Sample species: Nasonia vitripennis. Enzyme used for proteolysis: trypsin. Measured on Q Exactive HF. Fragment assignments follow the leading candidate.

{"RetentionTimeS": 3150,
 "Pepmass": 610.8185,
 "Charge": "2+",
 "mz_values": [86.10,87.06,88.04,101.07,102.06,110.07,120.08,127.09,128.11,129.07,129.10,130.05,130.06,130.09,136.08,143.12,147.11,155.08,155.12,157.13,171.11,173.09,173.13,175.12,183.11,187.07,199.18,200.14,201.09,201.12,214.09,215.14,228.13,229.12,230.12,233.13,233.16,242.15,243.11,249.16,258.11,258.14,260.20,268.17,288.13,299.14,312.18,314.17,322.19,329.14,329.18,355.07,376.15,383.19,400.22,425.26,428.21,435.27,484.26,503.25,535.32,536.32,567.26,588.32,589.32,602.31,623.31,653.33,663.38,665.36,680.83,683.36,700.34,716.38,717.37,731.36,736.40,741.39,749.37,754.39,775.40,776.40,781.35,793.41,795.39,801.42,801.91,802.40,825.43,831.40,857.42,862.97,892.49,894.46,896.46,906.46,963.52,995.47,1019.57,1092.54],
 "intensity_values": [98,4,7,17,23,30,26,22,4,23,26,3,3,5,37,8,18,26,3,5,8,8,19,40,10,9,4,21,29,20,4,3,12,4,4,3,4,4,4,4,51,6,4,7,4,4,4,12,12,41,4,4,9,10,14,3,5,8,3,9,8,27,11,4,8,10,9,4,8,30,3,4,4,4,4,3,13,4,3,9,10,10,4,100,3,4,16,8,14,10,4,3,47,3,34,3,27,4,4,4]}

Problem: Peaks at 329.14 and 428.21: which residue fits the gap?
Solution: Gap 99.07: valine (V), residue mass 99.07.

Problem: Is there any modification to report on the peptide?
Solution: None.

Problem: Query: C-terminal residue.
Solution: Arginine [R].

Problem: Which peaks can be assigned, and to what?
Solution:
175.12 y1
322.19 y2
435.27 y3
536.32 y4
665.36 y5
793.41 y6
892.49 y7
963.52 y8
129.07 b2
258.11 b3
329.14 b4
428.21 b5
775.40 y6-H2O
776.40 y6-NH3
101.07 a2
230.12 a3
400.22 a5
143.12 int AV-CO
171.11 int AV
173.09 int EA-CO
187.07 int GE
200.14 int VQ-CO
201.09 int EA
215.14 int TL
228.13 int VQ
86.10 imm L/I
102.06 imm E
120.08 imm F

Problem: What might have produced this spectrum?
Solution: AGEAVQETLFR
Confidence: very strong, 99%

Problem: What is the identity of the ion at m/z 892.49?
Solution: The peak at m/z 892.49 is the ion y7, which here means the last 7 residues (VQETLFR), charge 1+.

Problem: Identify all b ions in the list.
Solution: b2, b3, b4 and b5.

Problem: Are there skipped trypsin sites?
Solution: No, none.